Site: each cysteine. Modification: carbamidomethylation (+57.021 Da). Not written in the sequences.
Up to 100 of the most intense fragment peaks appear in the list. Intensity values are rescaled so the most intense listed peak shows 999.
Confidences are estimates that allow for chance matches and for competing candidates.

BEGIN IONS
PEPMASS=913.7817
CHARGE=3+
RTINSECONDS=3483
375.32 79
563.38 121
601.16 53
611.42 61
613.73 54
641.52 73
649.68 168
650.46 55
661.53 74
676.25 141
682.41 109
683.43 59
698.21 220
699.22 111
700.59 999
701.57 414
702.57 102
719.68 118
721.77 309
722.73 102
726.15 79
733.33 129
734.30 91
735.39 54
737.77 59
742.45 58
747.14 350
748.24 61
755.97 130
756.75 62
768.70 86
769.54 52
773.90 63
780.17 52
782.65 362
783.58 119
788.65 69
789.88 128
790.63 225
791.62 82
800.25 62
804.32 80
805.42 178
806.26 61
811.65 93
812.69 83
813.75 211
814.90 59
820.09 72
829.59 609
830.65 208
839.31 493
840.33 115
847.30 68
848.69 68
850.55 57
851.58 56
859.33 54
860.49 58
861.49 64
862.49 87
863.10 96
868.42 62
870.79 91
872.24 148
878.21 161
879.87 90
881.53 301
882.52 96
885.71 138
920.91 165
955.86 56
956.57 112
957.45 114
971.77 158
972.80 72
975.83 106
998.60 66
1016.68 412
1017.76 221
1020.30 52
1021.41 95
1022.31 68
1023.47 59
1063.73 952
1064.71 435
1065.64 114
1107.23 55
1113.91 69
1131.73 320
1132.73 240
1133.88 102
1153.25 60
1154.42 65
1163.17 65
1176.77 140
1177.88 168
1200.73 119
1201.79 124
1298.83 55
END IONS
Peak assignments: 375.32 = y3, 601.16 = b12-H3PO4 2+, 649.68 = b13-H3PO4 2+, 661.53 = b7, 698.21 = b14-H3PO4 2+, 700.59 = y6, 701.57 = y6 13C, 721.77 = y13 2+, 747.14 = b14 2+, 782.65 = b15 2+, 813.75 = y15-H3PO4 2+, 829.59 = y7, 830.65 = y7 13C, 839.31 = b16 2+, 862.49 = y15 2+, 881.53 = parent-H3PO4 3+, 920.91 = b17 2+, 971.77 = b19-H3PO4 2+, 975.83 = y17 2+, 1016.68 = b10, 1017.76 = b10 13C, 1020.30 = b20-H3PO4 2+, 1063.73 = y9, 1064.71 = y9 13C, 1131.73 = b11, 1132.73 = b11 13C, 1176.77 = y10, 1177.88 = b23-H3PO4 2+, 1200.73 = b12-H3PO4, 1298.83 = b12
Possible identities:
1. PSPPGPQELLDS(ph)PPALYAEPLDSLR	90%
Modified residues: phosphorylation on S12
Mass error: +1.0 ppm
Neutral mass: 2738.323 Da
Peptide ends: one end was not made by the enzyme

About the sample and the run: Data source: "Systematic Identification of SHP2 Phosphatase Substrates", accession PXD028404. This sample is of Homo sapiens origin. Proteins were cut into peptides with trypsin. Fragmentation: CID; instrument: LTQ Orbitrap Velos. MS2 resolution: low (0.5 m/z tolerance).